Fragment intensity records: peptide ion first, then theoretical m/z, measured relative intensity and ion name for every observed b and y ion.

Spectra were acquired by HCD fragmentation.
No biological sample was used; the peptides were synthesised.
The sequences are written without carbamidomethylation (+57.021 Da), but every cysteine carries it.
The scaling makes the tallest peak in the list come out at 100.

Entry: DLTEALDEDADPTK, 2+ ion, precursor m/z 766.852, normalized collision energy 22
147.113 7 y1
229.118 35 b2
248.160 3 y2
330.166 31 b3
345.213 51 y3
459.209 19 b4
460.240 22 y4
530.246 57 b5
537.751 2 y10^2
602.272 4 y11^2
643.330 33 b6
646.304 17 y6
652.796 57 y12^2
709.338 2 y13^2
758.357 58 b7
775.347 26 y7
887.399 7 b8
890.374 100 y8
1002.426 5 b9
1003.458 79 y9
1073.463 7 b10
1074.495 71 y10
1188.490 12 b11
1203.538 34 y11
1304.585 23 y12
1386.591 2 b13

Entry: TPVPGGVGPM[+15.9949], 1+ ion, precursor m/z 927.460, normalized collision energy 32
166.053 4 y1
199.108 8 b2
263.106 29 y2
298.176 9 b3
320.127 40 y3
395.229 3 b4
419.196 6 y4
452.250 3 b5
476.217 5 y5
509.272 6 b6
533.239 3 y6
608.340 17 b7
630.292 100 y7
665.362 10 b8
729.360 5 y8
762.414 2 b9
826.413 2 y9

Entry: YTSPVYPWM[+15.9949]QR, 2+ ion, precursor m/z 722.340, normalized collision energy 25
175.119 1 y1
265.118 8 b2
303.178 2 y2
352.150 2 b3
367.176 5 y5^2
448.708 13 y6^2
449.203 3 b4
450.213 2 y3
546.768 69 y8^2
548.271 7 b5
590.284 48 y9^2
636.292 3 y4
711.335 7 b6
733.345 100 y5
896.408 57 y6
995.477 8 y7
1092.530 36 y8
1179.562 20 y9
1280.609 2 y10

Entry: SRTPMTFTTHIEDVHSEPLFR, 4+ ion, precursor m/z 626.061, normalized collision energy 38
175.119 40 y1
244.140 6 b2
266.666 3 y4^2
322.187 11 y2
337.668 5 b6^2
345.188 12 b3
435.271 5 y3
443.233 26 y7^2
492.767 4 y8^2
512.250 4 b9^2
532.324 100 y4
573.281 25 b5
580.779 19 b10^2
637.322 5 b11^2
657.307 4 b17^3
661.367 20 y5
671.344 5 y11^2
674.329 26 b6
701.843 4 b12^2
739.873 5 y12^2
748.399 95 y6
759.356 53 b13^2
821.397 22 b7
885.458 30 y7
922.445 6 b8
984.526 12 y8
1023.493 31 b9
1099.553 5 y9
1160.552 4 b10
1228.596 15 y10
1341.680 6 y11

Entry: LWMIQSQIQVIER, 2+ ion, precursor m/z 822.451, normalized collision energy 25
175.119 6 y1
300.171 83 b2
304.162 20 y2
417.246 22 y3
431.211 67 b3
516.314 27 y4
544.295 21 b4
550.807 5 y9^2
607.349 4 y10^2
644.373 32 y5
672.354 11 b5
672.869 16 y11^2
757.457 24 y6
765.909 15 y12^2
885.515 19 y7
972.547 79 y8
1000.528 11 b8
1100.606 100 y9
1128.587 4 b9
1213.690 57 y10
1227.655 4 b10
1340.740 4 b11
1344.730 50 y11

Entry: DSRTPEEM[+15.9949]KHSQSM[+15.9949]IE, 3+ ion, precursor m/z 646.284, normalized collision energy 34
148.060 100 y1
203.066 3 b2
261.145 77 y2
279.138 5 b5^2
343.659 9 b6^2
359.167 14 b3
408.180 13 y3
460.215 20 b4
481.698 3 b8^2
614.275 6 b10^2
657.791 11 b11^2
686.310 23 b6
721.820 16 b12^2
739.319 3 y12^2
765.336 24 b13^2
789.842 4 y13^2
815.353 20 b7
838.854 61 b14^2
847.361 3 y7
895.396 8 b15^2
962.388 5 b8
1090.483 5 b9

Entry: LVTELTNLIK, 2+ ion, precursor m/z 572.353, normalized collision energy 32
147.113 15 y1
213.160 47 b2
260.197 12 y2
314.207 6 b3
373.281 8 y3
443.250 4 b4
466.277 3 y8^2
487.324 10 y4
556.334 1 b5
588.372 29 y5
701.456 41 y6
771.425 3 b7
830.498 20 y7
884.509 2 b8
931.546 100 y8
1030.614 9 y9

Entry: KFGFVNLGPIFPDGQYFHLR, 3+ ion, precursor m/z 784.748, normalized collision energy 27
175.119 8 y1
425.262 6 y3
432.242 6 b8^2
460.741 7 y7^2
480.769 8 b9^2
566.780 72 y9^2
572.330 10 y4
640.315 28 y10^2
693.372 10 b6
735.394 15 y5
745.383 9 y12^2
773.894 8 y13^2
806.456 10 b7
863.477 35 b8
920.474 21 y7
1035.501 16 y8
1073.614 40 b10
1132.553 100 y9
1220.683 25 b11
1279.622 15 y10

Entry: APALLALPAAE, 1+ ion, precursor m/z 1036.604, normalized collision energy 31
169.097 19 b2
219.098 4 y2
240.134 17 b3
290.135 2 y3
353.218 35 b4
387.187 38 y4
466.302 75 b5
500.271 13 y5
537.340 100 b6
650.424 28 b7
747.476 1 b8
818.513 1 b9